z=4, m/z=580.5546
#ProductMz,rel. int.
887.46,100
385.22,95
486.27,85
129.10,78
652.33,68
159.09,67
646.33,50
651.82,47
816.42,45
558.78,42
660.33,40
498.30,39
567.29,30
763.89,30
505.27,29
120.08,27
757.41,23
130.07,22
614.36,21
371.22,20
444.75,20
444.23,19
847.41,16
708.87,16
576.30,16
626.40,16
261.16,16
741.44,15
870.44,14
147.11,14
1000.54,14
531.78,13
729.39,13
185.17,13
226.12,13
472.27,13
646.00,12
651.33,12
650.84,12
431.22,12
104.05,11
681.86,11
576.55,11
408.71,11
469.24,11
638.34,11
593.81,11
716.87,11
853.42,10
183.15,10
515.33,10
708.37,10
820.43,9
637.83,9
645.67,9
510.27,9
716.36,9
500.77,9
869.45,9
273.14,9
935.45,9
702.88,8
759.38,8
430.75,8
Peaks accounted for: 147.11 y1+ +K, 261.16 y2+ +N, 486.27 y4+ +PQ, 614.36 y5+ +K, 729.39 y6+ +D, 816.42 y7+ +S, 408.71 y7++, 887.46 y8+ +A, 444.23 y8++, 1000.54 y9+ +I, 500.77 y9++, 593.81 y10++ +W, 650.84 y11++ +N, 716.36 y12++ +M, 847.41 y14++ +DF, 645.67 y16+++ +IK, 385.22 b3+ +RLD, 498.30 b4+ +I, 626.40 b5+ +K, 741.44 b6+ +D, 371.22 b6++, 444.75 b7++ +F, 510.27 b8++ +M, 567.29 b9++ +N, 660.33 b10++ +W, 716.87 b11++ +I, 853.42 b14++ +ASD, 129.10 y1-H2O+, 469.24 y4-NH3+, 869.45 y8-H2O+, 870.44 y8-NH3+, 558.78 b9-NH3++, 651.33 b10-H2O++, 651.82 b10-NH3++, 708.37 b11-NH3++, 576.30 precursor-NH3++++, 226.12 int. PQ, 104.05 Imm-M, 120.08 Imm-F, 159.09 Imm-W, 576.55 precursor-NH3++++ iso1, 646.00 y16+++ iso1, 708.87 b11-NH3++ iso1
Likeliest peptide: RLDIKDFMNWIASDKPQNK
Chance of being right: 99%
Not ruled out: none in contention
PTMs: none; Calculated mass: 2318.1841 Da; Precursor error: +2.2 ppm; Share of listed intensity explained: 75%; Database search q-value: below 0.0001; Residues the ladder does not order: R1-D3, P16-Q17

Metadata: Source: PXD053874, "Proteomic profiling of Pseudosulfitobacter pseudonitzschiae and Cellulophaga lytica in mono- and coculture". Species listed for the study: Cellulophaga lytica and Pseudosulfitobacter pseudonitzschiae. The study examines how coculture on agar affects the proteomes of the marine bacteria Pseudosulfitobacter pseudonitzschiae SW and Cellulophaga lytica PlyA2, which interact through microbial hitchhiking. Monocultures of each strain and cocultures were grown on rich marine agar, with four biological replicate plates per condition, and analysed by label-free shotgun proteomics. Conditions of this sample: material: cells from agar colonies; medium: RMAR agar (1.2% agar). Digest: trypsin. Fragmentation: HCD; instrument: Orbitrap Exploris 480.